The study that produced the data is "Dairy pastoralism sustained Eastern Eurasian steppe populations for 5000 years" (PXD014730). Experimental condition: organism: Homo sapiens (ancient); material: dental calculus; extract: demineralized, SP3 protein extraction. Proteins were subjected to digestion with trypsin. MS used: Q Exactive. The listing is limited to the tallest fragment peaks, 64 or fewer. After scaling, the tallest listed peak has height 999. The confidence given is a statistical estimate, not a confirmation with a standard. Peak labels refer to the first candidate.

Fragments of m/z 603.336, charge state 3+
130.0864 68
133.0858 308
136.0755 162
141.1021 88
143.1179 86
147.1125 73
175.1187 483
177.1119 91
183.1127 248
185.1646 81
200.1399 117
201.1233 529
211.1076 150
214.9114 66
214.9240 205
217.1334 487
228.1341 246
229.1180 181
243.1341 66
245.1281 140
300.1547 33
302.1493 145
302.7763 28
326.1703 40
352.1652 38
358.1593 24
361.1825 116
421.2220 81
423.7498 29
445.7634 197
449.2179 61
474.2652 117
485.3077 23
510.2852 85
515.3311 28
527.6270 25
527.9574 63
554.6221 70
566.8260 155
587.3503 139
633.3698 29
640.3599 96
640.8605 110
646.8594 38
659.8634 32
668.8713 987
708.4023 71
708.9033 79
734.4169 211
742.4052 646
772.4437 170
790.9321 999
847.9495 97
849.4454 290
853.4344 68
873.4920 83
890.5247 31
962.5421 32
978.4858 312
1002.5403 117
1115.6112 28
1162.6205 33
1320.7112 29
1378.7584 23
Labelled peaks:
  175.1187 y1
  890.5247 y7
  445.7634 y7 2+
  510.2852 y8 2+
  566.8260 y9 2+
  640.3599 y10 2+
  668.8713 y11 2+
  742.4052 y12 2+
  790.9321 y13 2+
  527.6270 y13 3+
  847.9495 y14 2+
  228.1341 b2
  772.4437 y6-NH3
  873.4920 y7-NH3
  1002.5403 y8-NH3
  1115.6112 y9-NH3
  659.8634 y11-H2O 2+
  211.1076 b2-NH3
  200.1399 a2
  217.1334 int. PF-CO
  243.1341 int. IE
  245.1281 int. PF
  302.1493 int. PFG
  352.1652 int. FGF
  449.2179 int. PFGF
  136.0755 imm(Y)
  640.8605 y10 2+ isotope
Proposed sequence: INPFGFIETPYRVVR
Posterior probability: 0.99
Monoisotopic mass: 1806.9781 Da
Bond coverage: 9 of 14
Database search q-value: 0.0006
Residues the ladder does not order: T9-V14